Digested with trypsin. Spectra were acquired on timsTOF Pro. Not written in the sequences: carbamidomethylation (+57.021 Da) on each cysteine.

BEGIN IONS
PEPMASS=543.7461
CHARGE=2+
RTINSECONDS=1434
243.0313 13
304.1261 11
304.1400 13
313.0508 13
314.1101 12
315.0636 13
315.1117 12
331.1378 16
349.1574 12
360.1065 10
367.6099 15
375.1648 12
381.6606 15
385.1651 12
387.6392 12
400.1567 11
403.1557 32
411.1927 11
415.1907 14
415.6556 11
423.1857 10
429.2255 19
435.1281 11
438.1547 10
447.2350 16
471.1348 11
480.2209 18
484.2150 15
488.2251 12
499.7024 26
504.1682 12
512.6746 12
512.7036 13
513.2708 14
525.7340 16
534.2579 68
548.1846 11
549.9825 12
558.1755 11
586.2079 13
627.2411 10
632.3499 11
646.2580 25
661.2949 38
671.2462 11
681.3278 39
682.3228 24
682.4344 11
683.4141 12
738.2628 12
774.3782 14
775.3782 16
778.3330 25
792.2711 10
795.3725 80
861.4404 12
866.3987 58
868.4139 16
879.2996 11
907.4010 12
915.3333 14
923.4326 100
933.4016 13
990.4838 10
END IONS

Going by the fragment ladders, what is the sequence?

Neutral precursor mass: 1085.478 Da, from m/z 543.7461 at charge 2+.

y ions: C-terminus first, starting mass water plus a proton (19.018):
y? 447.2350: +428.2172 = an open gap
y? 534.2579: +87.0229 = S
y? 681.3278: +147.0699 = F
y? 795.3725: +114.0447 = N
y? 866.3987: +71.0262 = A
y? 923.4326: +57.0339 = G
From: last y ion; to: whole peptide (MH+); difference: 163.05 = Y

So far the sequence reads YGANFS(428.2172 Da), with masses in place of the unread parts.

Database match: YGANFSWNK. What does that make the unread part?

WNK weighs 428.217, for the gap of 428.2172.
The peptide's calculated mass is 1085.493 Da.

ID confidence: very strong
Annotation: y3 at 447.2350; y4 at 534.2579; y5 at 681.3278; y6-NH3 at 778.3330; y6 at 795.3725; y7 at 866.3987; y8 at 923.4326